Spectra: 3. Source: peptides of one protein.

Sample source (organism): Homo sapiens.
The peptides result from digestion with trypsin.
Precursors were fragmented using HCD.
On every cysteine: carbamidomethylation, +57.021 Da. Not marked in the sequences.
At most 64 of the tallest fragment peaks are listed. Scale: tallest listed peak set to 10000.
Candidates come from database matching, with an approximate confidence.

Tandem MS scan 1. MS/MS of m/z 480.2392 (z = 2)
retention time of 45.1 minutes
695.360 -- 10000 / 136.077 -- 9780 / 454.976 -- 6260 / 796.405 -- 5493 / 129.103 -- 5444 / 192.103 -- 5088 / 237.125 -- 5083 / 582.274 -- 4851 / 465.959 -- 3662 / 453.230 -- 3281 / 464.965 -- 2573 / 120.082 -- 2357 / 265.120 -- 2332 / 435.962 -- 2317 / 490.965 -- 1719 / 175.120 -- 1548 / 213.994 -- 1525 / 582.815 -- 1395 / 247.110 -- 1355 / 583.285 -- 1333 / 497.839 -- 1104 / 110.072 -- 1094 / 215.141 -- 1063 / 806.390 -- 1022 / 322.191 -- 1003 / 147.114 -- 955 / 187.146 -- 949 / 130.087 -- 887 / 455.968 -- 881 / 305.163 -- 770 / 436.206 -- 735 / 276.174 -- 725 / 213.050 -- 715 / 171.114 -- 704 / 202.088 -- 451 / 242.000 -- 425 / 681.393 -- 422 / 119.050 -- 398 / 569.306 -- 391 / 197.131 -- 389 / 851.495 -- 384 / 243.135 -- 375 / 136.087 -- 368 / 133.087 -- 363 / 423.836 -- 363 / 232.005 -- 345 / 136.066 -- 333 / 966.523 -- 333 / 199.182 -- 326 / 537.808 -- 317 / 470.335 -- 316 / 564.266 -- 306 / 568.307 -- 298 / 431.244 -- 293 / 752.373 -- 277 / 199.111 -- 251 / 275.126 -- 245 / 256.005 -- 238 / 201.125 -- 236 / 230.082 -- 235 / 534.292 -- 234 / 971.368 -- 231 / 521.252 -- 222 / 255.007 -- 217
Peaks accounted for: y1 175.120; y2 322.191; y3 453.230; y4 582.274; y5 695.360; y6 796.405; b2 265.120; y2-NH3 305.163; y3-NH3 436.206; y4-H2O 564.266; b2-H2O 247.110; a2 237.125; TL-CO internal 187.146; TL-H2O internal 197.131; TL internal 215.141; LE internal 243.135; Imm-F 120.082; Imm-Y 136.077
Likeliest peptide: YTLEMFR
ID confidence: high, 99%

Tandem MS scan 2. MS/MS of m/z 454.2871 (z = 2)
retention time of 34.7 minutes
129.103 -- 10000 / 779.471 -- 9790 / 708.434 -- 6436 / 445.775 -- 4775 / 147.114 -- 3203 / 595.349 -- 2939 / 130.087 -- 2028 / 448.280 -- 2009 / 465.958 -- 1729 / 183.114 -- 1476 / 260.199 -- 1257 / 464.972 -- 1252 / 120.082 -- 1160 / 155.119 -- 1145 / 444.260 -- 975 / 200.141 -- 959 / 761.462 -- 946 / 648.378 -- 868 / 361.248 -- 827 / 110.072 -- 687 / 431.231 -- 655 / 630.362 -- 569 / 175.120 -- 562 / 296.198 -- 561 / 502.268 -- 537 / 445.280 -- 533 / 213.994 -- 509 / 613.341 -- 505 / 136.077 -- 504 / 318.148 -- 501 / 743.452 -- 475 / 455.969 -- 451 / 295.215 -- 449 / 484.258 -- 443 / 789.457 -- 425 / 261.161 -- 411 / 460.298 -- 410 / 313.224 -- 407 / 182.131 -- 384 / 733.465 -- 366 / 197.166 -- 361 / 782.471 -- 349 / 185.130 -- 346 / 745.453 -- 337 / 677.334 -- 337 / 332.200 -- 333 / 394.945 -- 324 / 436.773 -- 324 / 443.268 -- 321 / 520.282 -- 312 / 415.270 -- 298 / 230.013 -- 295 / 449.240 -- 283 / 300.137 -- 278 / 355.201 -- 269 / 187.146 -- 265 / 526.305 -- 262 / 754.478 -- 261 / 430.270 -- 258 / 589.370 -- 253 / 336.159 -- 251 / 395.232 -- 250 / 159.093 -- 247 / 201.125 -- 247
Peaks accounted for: y1 147.114; y2 260.199; y3 361.248; y4 448.280; y5 595.349; y6 708.434; y7 779.471; b2 200.141; b3 313.224; b4 460.298; b6 648.378; b7 761.462; y1-H2O 129.103; y1-NH3 130.087; y4-H2O 430.270; b2-H2O 182.131; b2-NH3 183.114; b3-H2O 295.215; b3-NH3 296.198; b4-NH3 443.268; b6-H2O 630.362; b7-H2O 743.452; a7 733.465; p-H2O 2+ 445.280; p-NH3 2+ 445.775; AL internal 185.130; LF internal 261.161; FST-H2O internal 318.148; ALF internal 332.200; FST internal 336.159; LFST internal 449.240; Imm-F 120.082
Likeliest peptide: KALFSTLK
ID confidence: high, 99%

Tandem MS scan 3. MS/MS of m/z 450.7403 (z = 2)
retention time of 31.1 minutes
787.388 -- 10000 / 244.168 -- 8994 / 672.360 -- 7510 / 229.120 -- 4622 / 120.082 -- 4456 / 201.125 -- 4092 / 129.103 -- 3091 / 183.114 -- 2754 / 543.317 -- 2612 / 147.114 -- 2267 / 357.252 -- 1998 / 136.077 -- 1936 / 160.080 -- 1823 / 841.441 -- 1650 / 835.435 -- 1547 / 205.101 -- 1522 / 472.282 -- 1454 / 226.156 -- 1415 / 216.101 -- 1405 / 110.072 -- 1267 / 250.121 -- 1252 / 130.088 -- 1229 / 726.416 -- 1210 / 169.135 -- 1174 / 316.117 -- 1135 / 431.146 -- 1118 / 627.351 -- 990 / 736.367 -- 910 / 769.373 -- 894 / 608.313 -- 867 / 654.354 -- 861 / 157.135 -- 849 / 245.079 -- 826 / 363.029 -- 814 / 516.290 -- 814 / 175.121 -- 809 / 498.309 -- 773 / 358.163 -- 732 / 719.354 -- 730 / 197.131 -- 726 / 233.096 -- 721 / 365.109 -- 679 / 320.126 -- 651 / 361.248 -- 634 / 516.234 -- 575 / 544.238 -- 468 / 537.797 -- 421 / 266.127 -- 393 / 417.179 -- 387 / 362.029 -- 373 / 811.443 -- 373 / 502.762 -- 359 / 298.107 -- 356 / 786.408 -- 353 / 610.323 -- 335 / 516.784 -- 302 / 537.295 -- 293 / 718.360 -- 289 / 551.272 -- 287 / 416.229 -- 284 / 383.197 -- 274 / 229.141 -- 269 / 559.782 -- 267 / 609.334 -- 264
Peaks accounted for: y1 147.114; y2 244.168; y3 357.252; y4 472.282; y5 543.317; y6 672.360; y7 787.388; b2 229.120; b3 358.163; y1-H2O 129.103; y1-NH3 130.088; y2-H2O 226.156; y6-H2O 654.354; y7-H2O 769.373; a2 201.125; DE internal 245.079; DEA-H2O internal 298.107; DEA internal 316.117; DEAN(deam) internal 431.146
Likeliest peptide: LDEAN(deam)LPK
ID confidence: high, 99%

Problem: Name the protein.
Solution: Tumor necrosis factor alpha-induced protein 3 (TNFAIP3, P21580).

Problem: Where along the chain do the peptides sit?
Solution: YTLEMFR (46-52), KALFSTLK (124-131), LDEANLPK (330-337).

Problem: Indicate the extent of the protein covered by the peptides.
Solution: Covered: 23 of 790 residues = 3%.